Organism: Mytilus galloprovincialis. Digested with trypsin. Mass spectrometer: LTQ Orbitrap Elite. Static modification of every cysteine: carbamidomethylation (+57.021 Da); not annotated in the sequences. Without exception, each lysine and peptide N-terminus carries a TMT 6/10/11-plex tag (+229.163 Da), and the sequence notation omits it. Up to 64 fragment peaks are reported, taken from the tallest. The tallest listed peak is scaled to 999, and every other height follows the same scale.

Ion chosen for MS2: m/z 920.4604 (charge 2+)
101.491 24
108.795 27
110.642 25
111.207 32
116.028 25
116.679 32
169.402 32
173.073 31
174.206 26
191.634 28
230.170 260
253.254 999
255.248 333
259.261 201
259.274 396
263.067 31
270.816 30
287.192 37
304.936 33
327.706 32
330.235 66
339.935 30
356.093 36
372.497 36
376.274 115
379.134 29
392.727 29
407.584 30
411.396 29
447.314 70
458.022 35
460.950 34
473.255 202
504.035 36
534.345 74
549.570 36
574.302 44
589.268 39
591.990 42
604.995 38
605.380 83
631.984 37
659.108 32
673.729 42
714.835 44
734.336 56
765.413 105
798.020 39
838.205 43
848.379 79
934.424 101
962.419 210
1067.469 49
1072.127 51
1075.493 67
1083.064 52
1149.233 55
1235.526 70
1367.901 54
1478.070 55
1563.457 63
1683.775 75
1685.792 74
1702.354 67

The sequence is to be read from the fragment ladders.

The 2+ precursor ion, m/z 920.4604, has neutral mass 1838.906 Da.

The y series is read from the C-terminus and starts from water plus a proton (19.018):
y1 376.274: +357.256 = K(+229.16)
y2 447.314: +71.040 = A
y3 534.345: +87.031 = S
y4 605.380: +71.035 = A
y5 765.413: +160.033 = C(+57.02)
From the final y ion to the whole peptide (MH+): 1074.50 = a gap, not read here

Beginning at a proton (1.007), read the b ions from the N-terminus:
b1 287.192: +286.185 = G with the terminal +229.16
b 473.255: +186.063 = maybe W, or A + D, or E + G; order not shown
b 574.302: +101.047 = T
b 734.336: +160.034 = C(+57.02)
b 848.379: +114.043 = N
b 962.419: +114.040 = N
b 1075.493: +113.074 = L/I
b 1235.526: +160.033 = C(+57.02)

From these steps alone: G<186.063>TCNNLCASAK. Any L could be I.

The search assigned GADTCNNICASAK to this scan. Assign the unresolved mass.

186.063: AD, 186.064 by calculation
Whole peptide: calculated 1838.902 Da, measured 1838.906.

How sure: 99%
Peak identities: {"376.274": "y1", "447.314": "y2", "534.345": "y3", "605.380": "y4", "765.413": "y5", "287.192": "b1", "473.255": "b3", "574.302": "b4", "734.336": "b5", "848.379": "b6", "962.419": "b7", "1075.493": "b8", "1235.526": "b9", "330.235": "a2", "934.424": "a7", "230.170": "cleaved tag"}